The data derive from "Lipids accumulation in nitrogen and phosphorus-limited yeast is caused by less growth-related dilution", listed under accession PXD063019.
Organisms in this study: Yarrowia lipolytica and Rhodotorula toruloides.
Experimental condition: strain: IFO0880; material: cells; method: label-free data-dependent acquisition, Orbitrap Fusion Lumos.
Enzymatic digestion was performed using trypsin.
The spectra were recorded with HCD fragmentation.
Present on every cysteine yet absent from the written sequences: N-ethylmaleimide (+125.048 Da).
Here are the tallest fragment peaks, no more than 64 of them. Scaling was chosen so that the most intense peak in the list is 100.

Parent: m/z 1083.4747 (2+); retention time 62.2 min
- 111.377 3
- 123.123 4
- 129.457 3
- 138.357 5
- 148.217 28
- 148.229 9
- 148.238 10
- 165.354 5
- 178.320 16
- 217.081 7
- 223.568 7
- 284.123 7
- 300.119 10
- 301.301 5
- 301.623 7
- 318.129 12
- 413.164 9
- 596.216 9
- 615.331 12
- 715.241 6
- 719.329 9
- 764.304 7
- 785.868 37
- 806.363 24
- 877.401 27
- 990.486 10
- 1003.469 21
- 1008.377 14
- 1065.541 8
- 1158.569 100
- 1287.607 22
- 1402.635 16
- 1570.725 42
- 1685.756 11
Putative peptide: TSEYDPADEPALASM(+15.99)HYPR
Certainty: 0.99
PTMs: oxidation on M15
Formula: C93H136N24O34S
Bonds covered: 10 of 18
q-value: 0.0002
Protein match: BY PROTMAP: gi|472588555|gb|EMS26027.1| NADH dehydrogenase (Ubiquinone) 1 beta subcomplex 8 [Rhodosporidium toruloides NP11] gi|647396344|emb|CDR38440.1| RHTO0S03e09538g1_1 [Rhodosporidium toruloides] (FGENESH: predicted gene_1.478, A0A0K3C7I1)
Order not shown by the fragments: T1-E3, P6-A7, P10-A11, M15-R19
Assigned peaks:
m/z 719.33: y5
m/z 806.36: y6 +S
m/z 877.40: y7 +A
m/z 990.49: y8 +L
m/z 1158.57: y10 +PA
m/z 1287.61: y11 +E
m/z 1402.64: y12 +D
m/z 1570.73: y14 +PA
m/z 785.87: y14++
m/z 1685.76: y15 +D
m/z 318.13: b3 +TSE
m/z 596.22: b5 +YD
m/z 764.30: b7 +PA
m/z 1008.38: b9 +DE
m/z 300.12: b3-H2O
m/z 217.08: int. SE
m/z 284.12: int. DPA
m/z 413.16: int. PADE